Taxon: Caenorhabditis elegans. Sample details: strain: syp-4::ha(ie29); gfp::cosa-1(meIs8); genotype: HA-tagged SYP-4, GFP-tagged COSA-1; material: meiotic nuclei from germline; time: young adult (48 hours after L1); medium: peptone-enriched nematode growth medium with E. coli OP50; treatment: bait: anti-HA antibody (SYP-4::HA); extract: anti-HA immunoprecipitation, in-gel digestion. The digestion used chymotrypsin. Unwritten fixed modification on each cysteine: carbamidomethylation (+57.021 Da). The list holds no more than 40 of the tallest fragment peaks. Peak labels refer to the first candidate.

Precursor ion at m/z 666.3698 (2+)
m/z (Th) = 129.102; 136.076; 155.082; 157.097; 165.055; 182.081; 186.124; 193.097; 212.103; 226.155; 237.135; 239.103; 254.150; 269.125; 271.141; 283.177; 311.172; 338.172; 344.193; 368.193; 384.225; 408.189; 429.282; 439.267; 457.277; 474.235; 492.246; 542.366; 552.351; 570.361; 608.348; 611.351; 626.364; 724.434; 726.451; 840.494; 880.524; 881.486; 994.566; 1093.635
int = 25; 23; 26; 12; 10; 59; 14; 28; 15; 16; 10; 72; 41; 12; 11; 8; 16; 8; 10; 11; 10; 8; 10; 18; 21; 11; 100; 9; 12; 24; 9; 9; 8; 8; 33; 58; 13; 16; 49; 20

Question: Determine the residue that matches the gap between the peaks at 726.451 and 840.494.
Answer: Between the peaks lies a gap of 114.043, matching asparagine (N), for which the residue mass is 114.043.

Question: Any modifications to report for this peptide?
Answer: No.

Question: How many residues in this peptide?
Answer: It has 14 residues.

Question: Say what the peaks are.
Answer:
- internal-GV-CO, 129.102
- imm Y, 136.076
- internal-PG, 155.082
- internal-GV, 157.097
- y1, 182.081
- b2, 186.124
- internal-NP, 212.103
- y2, 239.103
- internal-PGV, 254.150
- internal-NPG, 269.125
- internal-GVN, 271.141
- internal-VNP, 311.172
- y3, 338.172
- b4, 344.193
- internal-GVNP, 368.193
- internal-IGVN, 384.225
- a5, 429.282
- b5-H2O, 439.267
- b5, 457.277
- y5, 492.246
- a6, 542.366
- b6-H2O, 552.351
- b6, 570.361
- b8, 726.451
- b9, 840.494
- b11, 994.566
- b12, 1093.635

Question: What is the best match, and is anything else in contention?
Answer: GKGTIIGVNPGVGY
Estimated confidence: 99%
Other contenders: none in contention

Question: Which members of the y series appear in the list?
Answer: y1, y2, y3 and y5.